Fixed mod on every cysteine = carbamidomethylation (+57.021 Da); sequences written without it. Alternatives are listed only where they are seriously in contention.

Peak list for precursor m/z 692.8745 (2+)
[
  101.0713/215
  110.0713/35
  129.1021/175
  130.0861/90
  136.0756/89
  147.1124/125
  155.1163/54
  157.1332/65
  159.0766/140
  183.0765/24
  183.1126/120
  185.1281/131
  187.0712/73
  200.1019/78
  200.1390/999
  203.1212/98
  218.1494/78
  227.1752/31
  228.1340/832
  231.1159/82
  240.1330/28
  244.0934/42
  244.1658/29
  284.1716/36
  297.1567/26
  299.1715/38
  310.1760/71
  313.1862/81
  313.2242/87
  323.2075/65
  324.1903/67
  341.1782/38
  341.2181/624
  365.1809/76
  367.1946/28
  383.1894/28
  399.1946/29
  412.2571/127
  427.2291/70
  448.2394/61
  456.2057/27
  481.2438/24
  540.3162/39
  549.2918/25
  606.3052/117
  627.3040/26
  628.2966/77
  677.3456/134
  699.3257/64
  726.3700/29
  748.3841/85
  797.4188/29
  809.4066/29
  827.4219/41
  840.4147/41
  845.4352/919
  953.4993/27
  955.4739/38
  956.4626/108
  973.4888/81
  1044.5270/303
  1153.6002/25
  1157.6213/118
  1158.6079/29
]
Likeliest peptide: NLLAQPAAGTTEAK (near certain, 99%)
Modified residues: none
Formula: C59H101N17O21
Calculated mass: 1383.7358 Da
Share of listed intensity explained: 80%
Backbone bonds with an ion: 11 of 13
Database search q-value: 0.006
From protein: Protein HemX (hemX, P09127)
Residues: 363-376
Species: Escherichia coli
Precursor neutral mass: 1383.734 Da
Order taken from the database: N1-L2, T11-E12
Annotation:
[
  101.0713/215 [imm(Q)]
  110.0713/35 [?]
  129.1021/175 [y1-H2O]
  130.0861/90 [y1-NH3]
  136.0756/89 [?]
  147.1124/125 [y1]
  155.1163/54 [?]
  157.1332/65 [LA-CO internal]
  159.0766/140 [GT internal]
  183.0765/24 [?]
  183.1126/120 [?]
  185.1281/131 [LA internal]
  187.0712/73 [?]
  200.1019/78 [AQ internal]
  200.1390/999 [a2]
  203.1212/98 [?]
  218.1494/78 [y2]
  227.1752/31 [LL internal]
  228.1340/832 [b2]
  231.1159/82 [?]
  240.1330/28 [PAA internal]
  244.0934/42 [?]
  244.1658/29 [?]
  284.1716/36 [?]
  297.1567/26 [AQP internal]
  299.1715/38 [?]
  310.1760/71 [?]
  313.1862/81 [LAQ internal]
  313.2242/87 [a3]
  323.2075/65 [b3-H2O]
  324.1903/67 [b3-NH3]
  341.1782/38 [?]
  341.2181/624 [b3]
  365.1809/76 [?]
  367.1946/28 [?]
  383.1894/28 [?]
  399.1946/29 [?]
  412.2571/127 [b4]
  427.2291/70 [?]
  448.2394/61 [y4]
  456.2057/27 [?]
  481.2438/24 [?]
  540.3162/39 [b5]
  549.2918/25 [y5]
  606.3052/117 [y6]
  627.3040/26 [?]
  628.2966/77 [?]
  677.3456/134 [y7]
  699.3257/64 [?]
  726.3700/29 [?]
  748.3841/85 [y8]
  797.4188/29 [?]
  809.4066/29 [?]
  827.4219/41 [y9-H2O]
  840.4147/41 [?]
  845.4352/919 [y9]
  953.4993/27 [?]
  955.4739/38 [y10-H2O]
  956.4626/108 [y10-NH3]
  973.4888/81 [y10]
  1044.5270/303 [y11]
  1153.6002/25 [?]
  1157.6213/118 [y12]
  1158.6079/29 [?]
]

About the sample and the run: In terms of species, the sample is from Escherichia coli. The sample: run type: fraction series; material: cells; pool: peptides of all growth temperatures (37°C and 42°C); extract: high pH reversed-phase peptide fraction. Enzymatic digestion was performed using trypsin. Data were collected on Q Exactive.